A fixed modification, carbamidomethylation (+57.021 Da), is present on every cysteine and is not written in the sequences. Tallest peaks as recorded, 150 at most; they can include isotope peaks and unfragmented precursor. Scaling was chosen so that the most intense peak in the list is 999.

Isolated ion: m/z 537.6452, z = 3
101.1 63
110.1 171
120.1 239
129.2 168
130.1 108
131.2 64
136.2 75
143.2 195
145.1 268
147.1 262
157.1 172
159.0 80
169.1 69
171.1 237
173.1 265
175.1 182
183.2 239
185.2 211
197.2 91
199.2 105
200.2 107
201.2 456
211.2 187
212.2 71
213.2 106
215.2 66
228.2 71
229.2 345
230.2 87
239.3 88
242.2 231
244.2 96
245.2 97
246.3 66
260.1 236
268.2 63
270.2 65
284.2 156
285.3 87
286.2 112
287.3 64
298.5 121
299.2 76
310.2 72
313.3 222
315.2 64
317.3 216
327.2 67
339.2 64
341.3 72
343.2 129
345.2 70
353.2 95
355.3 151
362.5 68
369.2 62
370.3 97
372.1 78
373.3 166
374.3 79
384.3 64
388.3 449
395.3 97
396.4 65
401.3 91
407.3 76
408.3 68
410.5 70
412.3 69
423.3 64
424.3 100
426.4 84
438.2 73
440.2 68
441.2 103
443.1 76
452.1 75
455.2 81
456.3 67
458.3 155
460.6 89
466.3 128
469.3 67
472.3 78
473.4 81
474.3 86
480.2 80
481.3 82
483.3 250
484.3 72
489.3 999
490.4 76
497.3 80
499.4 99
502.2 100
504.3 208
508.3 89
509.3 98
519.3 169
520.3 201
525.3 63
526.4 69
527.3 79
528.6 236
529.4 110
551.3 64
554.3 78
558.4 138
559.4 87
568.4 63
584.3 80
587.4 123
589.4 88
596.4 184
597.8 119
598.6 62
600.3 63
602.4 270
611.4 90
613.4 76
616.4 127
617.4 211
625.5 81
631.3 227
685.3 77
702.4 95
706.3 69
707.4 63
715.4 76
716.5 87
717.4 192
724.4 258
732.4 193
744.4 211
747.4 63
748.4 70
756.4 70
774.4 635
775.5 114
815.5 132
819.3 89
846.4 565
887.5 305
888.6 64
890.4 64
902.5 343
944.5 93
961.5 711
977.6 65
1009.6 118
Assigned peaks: y5 489.3, y8 774.4, y4 388.3, y2-NH3 229.2, y9 887.5, y6 602.4, b7 724.4, b5 483.3, b2 171.1, y3 317.3, y7 717.4, b6 596.4, y1 175.1, y1-H2O 157.1, b3 284.2, b4 355.3, b10 1009.6, y8 M+1 775.5, y10++ 508.3, y6-H2O 584.3, y5 M+1 490.4, b5 M+1 484.3, y2-H2O 228.2, y9 M+1 888.6
Interpretation: VALAQLQLGDITAAAR 99%
Precursor mass error: -0.9 ppm | Explained intensity: 27% | Backbone bonds with an ion: 13 of 15 | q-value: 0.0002 | Precursor neutral mass: 1609.914 Da

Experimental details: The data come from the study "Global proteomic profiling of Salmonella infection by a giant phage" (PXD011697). Sample conditions: organism: Salmonella enterica serovar Typhimurium; material: cells; medium: M9CA medium with glucose. The proteins underwent trypsin digestion. The instrument in this experiment was Orbitrap Fusion Lumos. Fragment m/z values are accurate only to about 0.5.